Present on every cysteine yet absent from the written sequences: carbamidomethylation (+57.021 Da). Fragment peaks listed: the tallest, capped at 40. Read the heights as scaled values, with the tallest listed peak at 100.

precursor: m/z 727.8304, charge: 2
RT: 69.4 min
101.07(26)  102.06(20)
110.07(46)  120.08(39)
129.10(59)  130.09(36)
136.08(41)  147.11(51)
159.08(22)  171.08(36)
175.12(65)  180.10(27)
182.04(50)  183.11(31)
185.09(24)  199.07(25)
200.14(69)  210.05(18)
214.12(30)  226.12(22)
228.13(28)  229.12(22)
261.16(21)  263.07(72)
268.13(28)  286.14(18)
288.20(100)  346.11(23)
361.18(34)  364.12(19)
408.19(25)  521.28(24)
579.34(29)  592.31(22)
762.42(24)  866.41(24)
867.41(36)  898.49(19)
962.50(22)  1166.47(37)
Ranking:
  DM[+15.9949]TEAEGLALM[+15.9949]NK (prob. 0.99)
Formula: C58H99N15O24S2
Error: +2.3 ppm
Bonds covered: 9 of 12
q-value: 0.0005
Order taken from the database: D1-M2, A5-E6, G7-L8
Peak annotations:
b2+	263.07
y1-H2O+	129.10
y1+	147.11
y1-NH3+	130.09
y3+	408.19
b2-CH4SO+	199.07
y7+	762.42
y4+	521.28
b3-H2O+	346.11
y9+	962.50
y5+	592.31
y2+	261.16
imm. E	102.06
y9-CH4SO+	898.49
b3+	364.12

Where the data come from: Organisms in this study: Caenorhabditis elegans and Homo sapiens. Protein cleavage by trypsin. Data were collected with HCD fragmentation on Q Exactive HF.